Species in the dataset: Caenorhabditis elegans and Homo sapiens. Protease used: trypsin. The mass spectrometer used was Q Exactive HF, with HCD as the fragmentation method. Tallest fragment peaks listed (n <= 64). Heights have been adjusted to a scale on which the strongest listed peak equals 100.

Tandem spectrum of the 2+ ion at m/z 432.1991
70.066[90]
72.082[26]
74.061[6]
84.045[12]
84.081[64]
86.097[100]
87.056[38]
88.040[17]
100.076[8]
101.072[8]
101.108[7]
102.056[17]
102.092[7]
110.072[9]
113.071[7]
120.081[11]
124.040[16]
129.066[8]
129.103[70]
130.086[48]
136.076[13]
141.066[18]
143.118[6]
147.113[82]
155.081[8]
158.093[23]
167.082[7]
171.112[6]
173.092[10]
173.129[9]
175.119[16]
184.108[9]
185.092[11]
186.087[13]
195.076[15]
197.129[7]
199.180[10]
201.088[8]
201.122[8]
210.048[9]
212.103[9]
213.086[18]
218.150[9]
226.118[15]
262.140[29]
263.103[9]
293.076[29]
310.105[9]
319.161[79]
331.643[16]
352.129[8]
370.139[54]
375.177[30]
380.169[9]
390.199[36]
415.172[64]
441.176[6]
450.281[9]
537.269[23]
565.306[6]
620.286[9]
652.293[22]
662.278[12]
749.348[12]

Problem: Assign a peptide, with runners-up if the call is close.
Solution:
1. NPDFAGDK | 99%

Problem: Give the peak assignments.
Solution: [(70.066, "Imm-P"), (147.113, "y1"), (319.161, "y3"), (129.103, "y1-H2O"), (84.081, "Imm-K-NH3"), (130.086, "y1-NH3"), (87.056, "a1"), (390.199, "y4"), (375.177, "y7 2+"), (262.140, "y2"), (537.269, "y5"), (652.293, "y6"), (88.040, "Imm-D"), (195.076, "b2-NH3"), (749.348, "y7"), (120.081, "Imm-F"), (212.103, "b2"), (310.105, "b3-NH3"), (184.108, "a2"), (101.108, "Imm-K")]